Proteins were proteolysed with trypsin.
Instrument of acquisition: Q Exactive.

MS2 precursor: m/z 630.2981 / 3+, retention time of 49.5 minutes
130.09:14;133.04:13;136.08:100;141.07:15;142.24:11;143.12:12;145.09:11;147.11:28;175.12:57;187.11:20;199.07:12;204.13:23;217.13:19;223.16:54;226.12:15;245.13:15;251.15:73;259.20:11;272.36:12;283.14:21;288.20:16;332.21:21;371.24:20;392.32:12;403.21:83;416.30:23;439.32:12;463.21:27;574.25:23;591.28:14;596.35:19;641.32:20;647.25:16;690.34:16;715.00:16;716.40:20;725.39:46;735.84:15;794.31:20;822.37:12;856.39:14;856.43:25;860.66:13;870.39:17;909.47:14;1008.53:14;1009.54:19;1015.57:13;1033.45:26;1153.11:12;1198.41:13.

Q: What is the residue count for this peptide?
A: Residues: 15.

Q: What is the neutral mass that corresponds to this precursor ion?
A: Neutral mass = 3 × (m/z − 1.00728) = 1887.872 Da.

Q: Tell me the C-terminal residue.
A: Arginine (R)

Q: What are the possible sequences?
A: RITPQEMYNDTHPMR, probability 0.99

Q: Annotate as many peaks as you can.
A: 136.08 -> imm(Y), 175.12 -> y1, 371.24 -> b3, 403.21 -> y3, 596.35 -> b5, 641.32 -> y5, 725.39 -> b6, 856.43 -> b7, 870.39 -> y7, 1033.45 -> y8